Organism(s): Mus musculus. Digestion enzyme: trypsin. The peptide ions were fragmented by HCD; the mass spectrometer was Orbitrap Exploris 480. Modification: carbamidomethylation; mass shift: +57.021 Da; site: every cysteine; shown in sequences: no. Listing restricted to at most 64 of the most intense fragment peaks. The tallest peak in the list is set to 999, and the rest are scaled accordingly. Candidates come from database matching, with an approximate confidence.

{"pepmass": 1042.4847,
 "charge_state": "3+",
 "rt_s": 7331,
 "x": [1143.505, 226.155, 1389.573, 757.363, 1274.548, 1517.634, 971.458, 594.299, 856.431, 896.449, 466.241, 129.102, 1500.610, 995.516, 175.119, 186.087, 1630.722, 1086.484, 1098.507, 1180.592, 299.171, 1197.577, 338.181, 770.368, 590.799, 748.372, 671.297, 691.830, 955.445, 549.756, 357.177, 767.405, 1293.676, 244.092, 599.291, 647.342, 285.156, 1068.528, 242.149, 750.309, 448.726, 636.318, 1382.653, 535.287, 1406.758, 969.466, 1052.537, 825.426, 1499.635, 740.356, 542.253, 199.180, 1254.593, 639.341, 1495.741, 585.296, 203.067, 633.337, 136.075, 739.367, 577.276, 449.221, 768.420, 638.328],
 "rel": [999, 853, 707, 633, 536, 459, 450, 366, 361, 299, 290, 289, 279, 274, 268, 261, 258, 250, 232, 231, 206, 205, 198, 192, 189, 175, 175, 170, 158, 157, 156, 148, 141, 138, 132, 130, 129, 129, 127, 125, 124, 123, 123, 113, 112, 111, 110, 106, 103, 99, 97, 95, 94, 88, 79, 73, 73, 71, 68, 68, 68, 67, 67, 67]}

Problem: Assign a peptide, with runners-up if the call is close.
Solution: {"SDPKPGGTTQEVGQLLQDMGDDVYQQYR": 0.99}

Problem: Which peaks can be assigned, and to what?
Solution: Y immonium 136.08, y1 175.12, int. GQ 186.09, b2 203.07, int. PK 226.16, int. QL 242.15, int. QD 244.09, int. VGQ 285.16, int. GQL 299.17, y2 338.18, int. QEV 357.18, y3 466.24, int. PGGTTQ 542.25, b11++ 549.76, y4-NH3 577.28, y4 594.30, b12++ 599.29, b14++ 691.83, b15-H2O++ 739.37, b8 740.36, b15++ 748.37, y12-H2O++ 750.31, y5 757.36, y6 856.43, b10 969.47, y7 971.46, y8 1086.48, b11 1098.51, y9 1143.51, b12 1197.58, b13 1254.59, y10 1274.55, b14 1382.65, y11 1389.57, b15 1495.74, y12-H2O 1499.64, y12-NH3 1500.61, y12 1517.63, y13 1630.72